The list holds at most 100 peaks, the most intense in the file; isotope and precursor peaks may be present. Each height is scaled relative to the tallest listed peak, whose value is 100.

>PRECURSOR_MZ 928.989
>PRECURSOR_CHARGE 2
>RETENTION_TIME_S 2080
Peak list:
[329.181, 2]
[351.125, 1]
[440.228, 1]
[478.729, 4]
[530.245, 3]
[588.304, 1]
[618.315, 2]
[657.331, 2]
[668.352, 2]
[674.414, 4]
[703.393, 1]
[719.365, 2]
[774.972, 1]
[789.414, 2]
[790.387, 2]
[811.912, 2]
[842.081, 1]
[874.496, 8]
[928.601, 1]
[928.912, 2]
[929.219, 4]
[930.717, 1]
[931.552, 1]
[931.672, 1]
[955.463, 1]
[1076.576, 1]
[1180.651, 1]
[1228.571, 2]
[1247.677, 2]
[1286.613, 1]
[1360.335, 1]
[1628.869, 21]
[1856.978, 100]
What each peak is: 674.414 (y6), 874.496 (y8 +AE), 1076.576 (y10 +SD), 1628.869 (y15), 1856.978 (p)
Top hit: LDPARDLSDAEVSTVIR, 60% or other, 40%

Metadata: The sample was sourced from Chlamydomonas reinhardtii. The sample: material: purified mitochondria; extract: immunoprecipitation eluate. enzyme=trypsin. Which instrument? Q Exactive.